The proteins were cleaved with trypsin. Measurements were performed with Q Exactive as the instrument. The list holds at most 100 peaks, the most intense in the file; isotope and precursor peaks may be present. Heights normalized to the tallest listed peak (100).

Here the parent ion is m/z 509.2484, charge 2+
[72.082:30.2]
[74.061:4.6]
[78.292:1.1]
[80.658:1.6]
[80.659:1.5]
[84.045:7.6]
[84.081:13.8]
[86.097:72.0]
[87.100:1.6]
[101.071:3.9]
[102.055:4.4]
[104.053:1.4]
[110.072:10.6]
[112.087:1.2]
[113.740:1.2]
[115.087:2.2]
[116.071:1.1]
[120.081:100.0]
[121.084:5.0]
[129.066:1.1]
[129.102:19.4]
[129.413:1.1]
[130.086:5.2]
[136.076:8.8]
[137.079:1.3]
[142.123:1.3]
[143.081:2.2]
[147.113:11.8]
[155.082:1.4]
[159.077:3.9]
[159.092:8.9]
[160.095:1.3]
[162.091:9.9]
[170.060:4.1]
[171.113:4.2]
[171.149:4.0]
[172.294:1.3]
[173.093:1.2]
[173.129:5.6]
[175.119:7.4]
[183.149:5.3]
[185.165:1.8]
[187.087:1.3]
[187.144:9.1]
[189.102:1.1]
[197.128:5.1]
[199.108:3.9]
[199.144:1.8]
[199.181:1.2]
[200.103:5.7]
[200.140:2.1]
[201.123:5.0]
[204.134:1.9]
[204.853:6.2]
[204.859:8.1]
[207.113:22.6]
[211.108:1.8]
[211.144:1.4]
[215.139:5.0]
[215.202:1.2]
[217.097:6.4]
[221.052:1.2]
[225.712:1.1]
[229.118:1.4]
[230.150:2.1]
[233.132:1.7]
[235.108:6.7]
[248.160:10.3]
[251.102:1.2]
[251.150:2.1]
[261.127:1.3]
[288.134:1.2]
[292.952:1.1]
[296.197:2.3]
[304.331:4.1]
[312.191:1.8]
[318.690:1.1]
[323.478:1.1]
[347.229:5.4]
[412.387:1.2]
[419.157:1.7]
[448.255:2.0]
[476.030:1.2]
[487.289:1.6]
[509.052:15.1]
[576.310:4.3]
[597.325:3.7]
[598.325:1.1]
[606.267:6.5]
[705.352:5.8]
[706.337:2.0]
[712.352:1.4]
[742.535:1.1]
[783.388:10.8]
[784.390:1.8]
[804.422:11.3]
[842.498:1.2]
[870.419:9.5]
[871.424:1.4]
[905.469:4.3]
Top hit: FSADSYVTK - confident
Modifications: none
Theoretical neutral mass: 1016.4815 Da
Precursor mass error: +0.8 ppm
Share of listed intensity explained: 50%
Backbone bonds with an ion: 7 of 8
Observed mass: 1016.482 Da
Fragment assignments: 72.082: imm(V), 74.061: imm(T), 84.081: imm(K-NH3), 120.081: imm(F), 121.084: imm(F) isotope, 129.102: y1-H2O+, 130.086: y1-NH3+, 136.076: imm(Y), 137.079: imm(Y) isotope, 147.113: y1+, 159.077: int SA, 173.129: int VT-CO, 201.123: int VT, 207.113: a2+, 217.097: b2-H2O+, 230.150: y2-H2O+, 235.108: b2+, 248.160: y2+, 251.102: int SY, 288.134: b3-H2O+, 347.229: y3+, 597.325: y5+, 598.325: y5+ isotope, 712.352: y6+, 783.388: y7+, 784.390: y7+ isotope, 870.419: y8+, 871.424: y8+ isotope
Further peaks fit a co-eluting peptide: ITVENLSSR/2 at m/z 509.78, with 175.119: y1+, 215.139: b2+, 576.310: y5+, 705.352: y6+, 804.422: y7+, 905.469: y8+